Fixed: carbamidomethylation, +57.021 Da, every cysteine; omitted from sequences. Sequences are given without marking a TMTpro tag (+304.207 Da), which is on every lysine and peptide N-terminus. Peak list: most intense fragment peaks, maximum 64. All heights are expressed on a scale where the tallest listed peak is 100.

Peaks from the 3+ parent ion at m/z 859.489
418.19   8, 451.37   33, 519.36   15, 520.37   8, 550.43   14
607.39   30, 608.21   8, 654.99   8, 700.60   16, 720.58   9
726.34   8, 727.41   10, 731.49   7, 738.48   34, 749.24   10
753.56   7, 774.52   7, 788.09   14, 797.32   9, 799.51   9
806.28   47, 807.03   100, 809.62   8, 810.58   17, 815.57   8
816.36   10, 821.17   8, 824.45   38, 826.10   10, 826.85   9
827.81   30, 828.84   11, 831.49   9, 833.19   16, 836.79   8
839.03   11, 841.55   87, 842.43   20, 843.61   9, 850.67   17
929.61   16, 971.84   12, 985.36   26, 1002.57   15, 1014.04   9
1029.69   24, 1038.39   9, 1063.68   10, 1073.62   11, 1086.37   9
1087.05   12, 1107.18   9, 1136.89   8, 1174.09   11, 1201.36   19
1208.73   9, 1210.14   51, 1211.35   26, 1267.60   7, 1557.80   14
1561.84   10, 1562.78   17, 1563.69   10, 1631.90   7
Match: VDATRPEATTEVGPQIGVK (almost certain)
Elemental formula: C100[13C]14H192N26[15N]4O36
Calculated mass: 2575.4467 Da
Share of listed intensity explained: 25%
Bonds covered: 10 of 18
Organism: Homo sapiens
Observed mass: 2575.445 Da
Order not fixed by the main ion series: A3-E7, A8-E11, P14-Q15
Fragment assignments:
| m/z | ion |
|---|---|
| 451.37 | y(1) |
| 519.36 | b(2) |
| 550.43 | y(2) |
| 607.39 | y(3) |
| 608.21 | y(3) iso1 |
| 720.58 | y(4) |
| 738.48 | b(11) 2+ |
| 788.09 | b(12) 2+ |
| 831.49 | y(5)-NH3 |
| 1002.57 | y(7) |
| 1014.04 | b(17) 2+ |
| 1029.69 | y(17) 2+ |
| 1063.68 | b(18) 2+ |
| 1073.62 | b(7) |
| 1087.05 | y(18) 2+ |
| 1557.80 | b(12)-NH3 |
| 1631.90 | b(13) |

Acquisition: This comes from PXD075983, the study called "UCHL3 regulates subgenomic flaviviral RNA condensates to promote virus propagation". Organism: Homo sapiens. The study asks which host proteins associate with Zika virus subgenomic flaviviral RNA (sfRNA) during infection. HEK293 cells expressing a BoxB-tagged sfRNA or a control RNA motif together with the BASU biotin ligase were infected with Zika virus or mock-infected, and biotinylated proteins were captured on streptavidin and quantified by isobaric-labelled LC-MS/MS. Sample conditions: strain: HEK293; material: streptavidin pulldown of cell lysate; extract: biotinylated proteins (BASU proximity labelling, streptavidin enrichment); mixed conditions: ZIKV sfRNA-BoxB or control RNA motif, Zika virus or mock infection. Proteins were subjected to digestion with trypsin. Measured on Q Exactive HF (CID). MS2 resolution: low (0.5 m/z tolerance).